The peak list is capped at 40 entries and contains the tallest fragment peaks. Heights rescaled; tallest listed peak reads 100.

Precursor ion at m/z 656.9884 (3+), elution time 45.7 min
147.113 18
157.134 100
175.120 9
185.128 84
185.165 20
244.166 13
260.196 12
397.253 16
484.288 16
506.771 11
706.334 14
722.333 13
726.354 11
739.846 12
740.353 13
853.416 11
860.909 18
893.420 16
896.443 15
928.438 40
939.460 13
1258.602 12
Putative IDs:
* IAIEMHGTLEDQM[+15.9949]SHLK	weak, 50%
* IAIEM[+15.9949]HGTLEDQMSHLK	weak, 45%
The fragments leave the site open.
Neutral mass: 1967.943 Da
Assigned peaks for the leading candidate: {"147.113": "y1", "157.134": "a2", "185.128": "b2", "260.196": "y2", "397.253": "y3", "484.288": "y4", "706.334": "y12^2", "853.416": "b8", "896.443": "y16-CH4SO^2", "928.438": "y16^2"}

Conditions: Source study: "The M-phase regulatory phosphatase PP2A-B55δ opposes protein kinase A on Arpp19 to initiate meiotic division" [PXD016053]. Taxon: Xenopus laevis. The study asks which phosphatase dephosphorylates Arpp19 at serine 109 to release Xenopus oocytes from prophase arrest in response to progesterone, and identifies PP2A-B55δ. Proteomic analysis by LC-MS/MS was used in support of this work. Protein digestion was performed with trypsin. MS/MS acquired on Q Exactive Plus.